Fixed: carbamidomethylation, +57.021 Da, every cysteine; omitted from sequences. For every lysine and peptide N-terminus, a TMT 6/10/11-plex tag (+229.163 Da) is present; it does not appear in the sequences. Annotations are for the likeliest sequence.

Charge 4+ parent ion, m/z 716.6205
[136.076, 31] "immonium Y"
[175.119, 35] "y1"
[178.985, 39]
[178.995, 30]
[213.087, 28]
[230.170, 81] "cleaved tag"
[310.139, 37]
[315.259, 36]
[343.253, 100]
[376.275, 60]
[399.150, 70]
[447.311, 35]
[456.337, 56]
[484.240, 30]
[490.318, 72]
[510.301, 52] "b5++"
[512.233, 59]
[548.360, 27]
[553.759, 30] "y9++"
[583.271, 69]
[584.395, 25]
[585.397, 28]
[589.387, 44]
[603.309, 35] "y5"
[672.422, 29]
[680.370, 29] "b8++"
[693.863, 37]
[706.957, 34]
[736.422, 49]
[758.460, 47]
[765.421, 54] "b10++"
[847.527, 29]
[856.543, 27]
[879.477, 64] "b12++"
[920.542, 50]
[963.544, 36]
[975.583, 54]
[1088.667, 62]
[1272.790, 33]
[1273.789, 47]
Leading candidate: MTAEKPENLGLDPDYQAELDR
ID confidence: 0.90
Other candidates: none found
Formula: C118[13C]8H201N29[15N]2O42S | Error: +1.9 ppm | Intensity explained: 23% | Bond coverage: 6 of 20 | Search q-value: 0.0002 | Observed mass: 2862.453 Da

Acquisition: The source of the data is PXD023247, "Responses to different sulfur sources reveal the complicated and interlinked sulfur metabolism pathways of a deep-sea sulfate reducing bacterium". Organism of origin: Oceanidesulfovibrio marinus. Sample details: run type: fraction series; strain: CS1; material: cells. The digest was prepared with trypsin. Spectra from Q Exactive Plus, fragmentation method HCD.